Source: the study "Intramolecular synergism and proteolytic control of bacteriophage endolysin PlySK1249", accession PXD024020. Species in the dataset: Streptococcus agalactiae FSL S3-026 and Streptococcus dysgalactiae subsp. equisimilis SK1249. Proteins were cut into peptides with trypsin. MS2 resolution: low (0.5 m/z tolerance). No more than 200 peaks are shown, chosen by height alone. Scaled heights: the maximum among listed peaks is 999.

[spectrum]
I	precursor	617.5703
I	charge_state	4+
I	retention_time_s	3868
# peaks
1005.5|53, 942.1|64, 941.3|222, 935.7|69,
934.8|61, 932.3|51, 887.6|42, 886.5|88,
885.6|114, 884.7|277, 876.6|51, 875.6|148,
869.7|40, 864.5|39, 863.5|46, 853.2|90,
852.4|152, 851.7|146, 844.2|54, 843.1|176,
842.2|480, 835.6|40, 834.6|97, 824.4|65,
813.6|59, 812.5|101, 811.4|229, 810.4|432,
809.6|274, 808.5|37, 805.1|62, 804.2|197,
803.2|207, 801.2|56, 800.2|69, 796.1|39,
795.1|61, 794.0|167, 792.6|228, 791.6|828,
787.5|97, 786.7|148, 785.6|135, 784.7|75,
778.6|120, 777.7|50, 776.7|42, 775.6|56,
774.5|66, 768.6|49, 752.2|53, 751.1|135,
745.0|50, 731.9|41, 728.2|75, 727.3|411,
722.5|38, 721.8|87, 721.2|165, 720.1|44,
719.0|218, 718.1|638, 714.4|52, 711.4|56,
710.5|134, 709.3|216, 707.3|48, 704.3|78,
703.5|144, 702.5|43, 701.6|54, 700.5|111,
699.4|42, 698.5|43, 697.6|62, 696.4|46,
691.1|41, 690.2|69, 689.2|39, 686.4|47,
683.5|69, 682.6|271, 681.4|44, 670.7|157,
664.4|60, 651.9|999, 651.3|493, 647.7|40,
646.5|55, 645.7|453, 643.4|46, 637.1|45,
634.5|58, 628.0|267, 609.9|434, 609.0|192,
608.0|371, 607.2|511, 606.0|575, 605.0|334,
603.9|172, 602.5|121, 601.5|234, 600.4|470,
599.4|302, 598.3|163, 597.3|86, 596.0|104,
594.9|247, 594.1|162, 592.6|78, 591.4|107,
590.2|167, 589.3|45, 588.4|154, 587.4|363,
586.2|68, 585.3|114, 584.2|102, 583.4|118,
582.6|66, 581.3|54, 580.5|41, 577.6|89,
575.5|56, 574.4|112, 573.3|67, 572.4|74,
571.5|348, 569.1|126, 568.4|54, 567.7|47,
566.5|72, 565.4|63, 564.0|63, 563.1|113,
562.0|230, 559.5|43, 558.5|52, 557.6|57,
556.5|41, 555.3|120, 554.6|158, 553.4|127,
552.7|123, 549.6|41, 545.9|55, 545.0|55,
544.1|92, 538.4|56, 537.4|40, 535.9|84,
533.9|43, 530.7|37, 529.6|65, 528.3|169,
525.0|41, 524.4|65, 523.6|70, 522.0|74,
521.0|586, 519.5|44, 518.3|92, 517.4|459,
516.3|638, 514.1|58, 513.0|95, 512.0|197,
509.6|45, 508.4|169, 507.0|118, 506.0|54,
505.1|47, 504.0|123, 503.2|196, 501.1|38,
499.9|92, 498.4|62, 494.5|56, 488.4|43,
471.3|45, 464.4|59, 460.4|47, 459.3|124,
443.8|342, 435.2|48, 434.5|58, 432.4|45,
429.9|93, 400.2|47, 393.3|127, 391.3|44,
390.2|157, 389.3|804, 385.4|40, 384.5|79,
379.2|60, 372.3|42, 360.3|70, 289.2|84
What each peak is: 289.2: y3 +AAK, 360.3: y4 +A, 459.3: y5 +V, 516.3: y6 +G, 587.4: y7 +A, 700.5: y8 +L, 863.5: y9 +Y, 682.6: y14++, 718.1: y15++ +A, 791.6: y16++ +F, 842.2: y17++ +T, 528.3: b5, 599.4: b6 +A, 686.4: b7 +S, 443.8: b9++ +VT, 884.7: b17++, 460.4: y5 13C, 588.4: y7 13C, 701.6: y8 13C
Best hit: GKENVASVTFADNEAAYLAGVAAAK
Certainty: 0.99
Alternative assignments: none found
Modifications: none | Formula: C108H171N29O37 | Monoisotopic mass: 2466.2391 Da | Backbone bonds with an ion: 14 of 24 | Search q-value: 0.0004 | Protein match: BMP family ABC transporter substrate-binding protein (C4618_01450, A0A7Z6RDP8)